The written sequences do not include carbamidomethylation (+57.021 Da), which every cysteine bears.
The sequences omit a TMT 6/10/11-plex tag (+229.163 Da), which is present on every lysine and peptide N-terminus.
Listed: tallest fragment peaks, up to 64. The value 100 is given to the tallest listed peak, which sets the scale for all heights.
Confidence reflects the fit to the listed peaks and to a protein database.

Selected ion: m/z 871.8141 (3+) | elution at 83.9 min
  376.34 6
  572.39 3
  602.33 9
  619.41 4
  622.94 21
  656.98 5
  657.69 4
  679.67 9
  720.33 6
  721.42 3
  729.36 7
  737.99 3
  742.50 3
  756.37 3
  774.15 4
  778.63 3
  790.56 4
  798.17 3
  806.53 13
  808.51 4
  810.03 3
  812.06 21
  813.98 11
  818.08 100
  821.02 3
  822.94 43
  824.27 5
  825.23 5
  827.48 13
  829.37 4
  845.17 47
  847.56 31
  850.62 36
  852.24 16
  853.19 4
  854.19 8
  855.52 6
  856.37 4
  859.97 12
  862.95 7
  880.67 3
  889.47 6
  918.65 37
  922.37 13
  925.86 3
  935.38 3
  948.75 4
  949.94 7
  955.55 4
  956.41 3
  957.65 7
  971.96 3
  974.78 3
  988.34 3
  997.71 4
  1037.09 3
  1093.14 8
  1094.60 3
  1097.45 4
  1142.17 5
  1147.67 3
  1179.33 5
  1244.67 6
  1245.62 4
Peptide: TPLSQSM[Oxidation]S[Phospho]VLPTSKPEK
Confidence: uncertain, 45%
Other candidates: TPLSQS[Phospho]M[Oxidation]SVLPTSKPEK (outside chance, 35%); TPLS[Phospho]QSM[Oxidation]SVLPTSKPEK (outside chance, 15%)
The fragments leave the site open.
Protein: Rab11 family-interacting protein 1 (RAB11FIP1, Q6WKZ4)
Position in protein: 229-245
Precursor neutral mass: 2612.420 Da
Ions assigned (first sequence):
y1	376.34
y3	602.33
y7(2+)	622.94
y8(2+)	679.67
b5	756.37
y12-H3PO4(2+)	880.67
b14-H3PO4(2+)	957.65
y14(2+)	1037.09
y16-H3PO4(2+)	1093.14
y16(2+)	1142.17
y6	1147.67
y7	1244.67
y7 iso1	1245.62

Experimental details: The sample material stems from Homo sapiens. The study examines how short (3 h) amino acid withdrawal remodels the phosphoproteome of cytosolic and nuclear fractions of HEK293T cells. Fractionated samples from fed and starved cells were combined by TMT labelling, enriched for phosphopeptides and split into high-pH fractions. Recorded for this sample: strain: HEK293T; material: cells; extract: phosphopeptide enrichment (Fe-NTA); fraction: 1. Proteins were cut into peptides with trypsin. The fragmentation method was CID, and the measurements were made on Orbitrap Fusion Lumos. The fragment scans are low resolution (about ±0.5 m/z).